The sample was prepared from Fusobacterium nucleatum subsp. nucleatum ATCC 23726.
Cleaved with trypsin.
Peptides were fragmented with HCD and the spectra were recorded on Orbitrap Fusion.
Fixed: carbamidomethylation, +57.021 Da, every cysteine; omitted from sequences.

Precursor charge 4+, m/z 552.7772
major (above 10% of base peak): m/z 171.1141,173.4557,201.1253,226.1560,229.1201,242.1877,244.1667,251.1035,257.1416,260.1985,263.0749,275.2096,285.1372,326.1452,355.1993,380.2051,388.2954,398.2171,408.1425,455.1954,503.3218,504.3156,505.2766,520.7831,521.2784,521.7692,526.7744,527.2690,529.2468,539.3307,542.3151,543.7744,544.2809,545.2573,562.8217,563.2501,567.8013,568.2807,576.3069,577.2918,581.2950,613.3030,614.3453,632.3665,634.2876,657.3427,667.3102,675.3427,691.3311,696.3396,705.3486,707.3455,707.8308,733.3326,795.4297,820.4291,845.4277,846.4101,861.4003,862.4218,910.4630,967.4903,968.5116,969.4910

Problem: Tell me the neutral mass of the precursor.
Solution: Applying (m/z − 1.00728) × 4 yields 2207.080 Da.

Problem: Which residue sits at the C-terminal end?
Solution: Lysine, i.e. K.

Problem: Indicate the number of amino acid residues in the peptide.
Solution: The peptide has 18 residues.

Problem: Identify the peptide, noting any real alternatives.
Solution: TSHEIQKVEVM[+15.9949]DYEDLKK (near certain, 99%)

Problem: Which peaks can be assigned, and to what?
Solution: 632.3665 = y5 | 568.2807 = b5 | 707.3455 = b12++ | 503.3218 = y4 | 576.3069 = b10++ | 455.1954 = b4 | 910.4630 = y7 | 696.3396 = b6 | 526.7744 = b9++ | 275.2096 = y2 | 388.2954 = y3 | 634.2876 = y10-H2O++ | 614.3453 = y5-H2O | 795.4297 = y6 | 326.1452 = b3 | 408.1425 = int DYE | 398.2171 = y6++ | 529.2468 = y8++ | 567.8013 = b10-NH3++

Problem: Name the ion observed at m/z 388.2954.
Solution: Identity of m/z 388.2954: y3 - the last 3 residues (LKK), charge 1+.

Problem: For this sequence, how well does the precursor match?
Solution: m/z (calc) = 552.7768; error = +0.8 ppm.